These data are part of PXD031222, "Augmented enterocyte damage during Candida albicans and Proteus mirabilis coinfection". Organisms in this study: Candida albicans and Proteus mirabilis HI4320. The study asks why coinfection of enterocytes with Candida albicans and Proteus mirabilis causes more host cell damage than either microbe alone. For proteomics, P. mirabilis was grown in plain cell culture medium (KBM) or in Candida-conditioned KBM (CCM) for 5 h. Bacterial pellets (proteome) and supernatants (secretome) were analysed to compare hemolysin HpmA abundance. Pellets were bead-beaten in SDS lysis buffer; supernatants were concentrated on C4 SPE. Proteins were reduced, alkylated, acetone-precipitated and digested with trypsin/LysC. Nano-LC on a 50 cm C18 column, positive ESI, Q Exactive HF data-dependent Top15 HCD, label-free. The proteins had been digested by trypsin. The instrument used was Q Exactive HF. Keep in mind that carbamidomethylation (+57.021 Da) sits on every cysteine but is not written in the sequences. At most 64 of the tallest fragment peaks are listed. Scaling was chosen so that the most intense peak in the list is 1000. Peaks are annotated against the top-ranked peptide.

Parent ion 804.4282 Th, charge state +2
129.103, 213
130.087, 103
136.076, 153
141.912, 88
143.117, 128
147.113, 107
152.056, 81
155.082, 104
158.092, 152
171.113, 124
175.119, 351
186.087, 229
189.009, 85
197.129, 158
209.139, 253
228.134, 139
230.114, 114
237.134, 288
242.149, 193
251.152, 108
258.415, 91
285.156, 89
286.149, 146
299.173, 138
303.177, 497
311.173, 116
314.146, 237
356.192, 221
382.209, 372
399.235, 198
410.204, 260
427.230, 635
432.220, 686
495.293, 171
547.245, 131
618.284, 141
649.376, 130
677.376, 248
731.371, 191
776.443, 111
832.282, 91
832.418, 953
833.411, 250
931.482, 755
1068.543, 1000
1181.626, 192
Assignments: 175.119 (y(1) +R), 303.177 (y(2) +Q), 432.220 (y(3) +E), 547.245 (y(4) +D), 618.284 (y(5) +A), 731.371 (y(6) +L), 832.418 (y(7) +T), 931.482 (y(8) +V), 1068.543 (y(9) +H), 1181.626 (y(10) +I), 242.149 (b(3) +AGI), 356.192 (b(4) +N), 427.230 (b(5) +A), 677.376 (b(7) +IH), 776.443 (b(8) +V), 158.092 (y(1)-NH3), 286.149 (y(2)-NH3), 410.204 (b(5)-NH3), 399.235 (a(5)), 649.376 (a(7)), 143.117 (int. GI-CO), 171.113 (int. GI), 186.087 (int. NA), 209.139 (int. HV-CO), 228.134 (int. IN), 237.134 (int. HV), 251.152 (int. IH), 285.156 (int. GIN), 299.173 (int. INA)
Peptide: AGINAIHVTLADEQR (99%)
PTMs: none
Calculated monoisotopic mass: 1606.8427 Da
Precursor error: -0.5 ppm
Intensity explained: 77%
Backbone bonds with an ion: 12 of 14
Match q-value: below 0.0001
Source protein: Holo-[acyl-carrier-protein] synthase (acpS, B4F043)
Location: 102-116
Measured neutral mass: 1606.842 Da